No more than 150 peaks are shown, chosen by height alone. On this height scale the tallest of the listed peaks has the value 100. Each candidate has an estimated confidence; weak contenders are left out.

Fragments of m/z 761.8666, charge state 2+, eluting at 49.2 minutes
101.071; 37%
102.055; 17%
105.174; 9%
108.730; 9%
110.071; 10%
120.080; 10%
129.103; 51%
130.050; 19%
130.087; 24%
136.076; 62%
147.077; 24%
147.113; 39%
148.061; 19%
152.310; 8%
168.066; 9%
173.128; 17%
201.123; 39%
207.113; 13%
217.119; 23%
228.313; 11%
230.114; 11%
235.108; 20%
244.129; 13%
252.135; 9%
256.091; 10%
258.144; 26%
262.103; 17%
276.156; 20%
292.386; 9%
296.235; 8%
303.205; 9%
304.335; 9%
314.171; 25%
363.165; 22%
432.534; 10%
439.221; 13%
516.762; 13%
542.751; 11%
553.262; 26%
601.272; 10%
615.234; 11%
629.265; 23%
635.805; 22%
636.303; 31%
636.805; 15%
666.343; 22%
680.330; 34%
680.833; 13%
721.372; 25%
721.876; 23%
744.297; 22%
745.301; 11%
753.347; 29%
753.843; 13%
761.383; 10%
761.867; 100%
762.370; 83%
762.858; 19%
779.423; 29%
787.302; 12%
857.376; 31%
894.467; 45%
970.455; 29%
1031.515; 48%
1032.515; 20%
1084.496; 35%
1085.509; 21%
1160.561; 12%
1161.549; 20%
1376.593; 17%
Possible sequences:
#1 YAQEHDLLNYEK [0.90]
Modifications: none
Chemical formula: C68H99N17O23
Monoisotopic mass: 1521.7100 Da
Precursor error: +5.7 ppm
Share of listed intensity explained: 69%
Observed mass: 1521.719 Da
Fragment matches:
m/z 101.071: Imm-Q
m/z 102.055: Imm-E
m/z 110.071: Imm-H
m/z 129.103: y1-H2O
m/z 130.087: y1-NH3
m/z 136.076: Imm-Y
m/z 147.113: y1
m/z 207.113: a2
m/z 235.108: b2
m/z 258.144: y2-H2O
m/z 276.156: y2
m/z 363.165: b3
m/z 439.221: y3
m/z 542.751: b9(2+)
m/z 553.262: y4
m/z 601.272: a5
m/z 629.265: b5
m/z 635.805: y10-H2O(2+)
m/z 636.303: y10-NH3(2+)
m/z 636.805: y10-NH3(2+)+i
m/z 666.343: y5
m/z 680.330: y11(2+)
m/z 680.833: y11(2+)+i
m/z 744.297: b6
m/z 745.301: b6+i
m/z 753.347: precursor-NH3(2+)
m/z 753.843: precursor-NH3(2+)+i
m/z 761.867: precursor(2+)
m/z 762.370: precursor(2+)+i
m/z 779.423: y6
m/z 857.376: b7
m/z 894.467: y7
m/z 970.455: b8
m/z 1031.515: y8
m/z 1032.515: y8+i
m/z 1084.496: b9
m/z 1160.561: y9
m/z 1376.593: b11

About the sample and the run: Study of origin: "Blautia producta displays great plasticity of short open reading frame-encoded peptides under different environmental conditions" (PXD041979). This sample is of Blautia producta ATCC 27340 = DSM 2950 origin. Cells were lysed by freeze-thaw in guanidine buffer. Large proteins were depleted by ACN precipitation with NaCl/TFA (acidic) or TEAB (basic). Samples were trypsin-digested for bottom-up C18 nanoLC-MS/MS (Q Exactive Plus, DDA HCD) or run intact by top-down C4 LC-FAIMS-MS/MS (Orbitrap Fusion Lumos). Conditions of this sample: strain: DSM 2950; genome: CP039126; material: cells; time: exponential phase; medium: YCFA; extract: low-molecular-weight fraction, basic depletion (ACN/TEAB). Digested with trypsin. How were the ions fragmented? By HCD.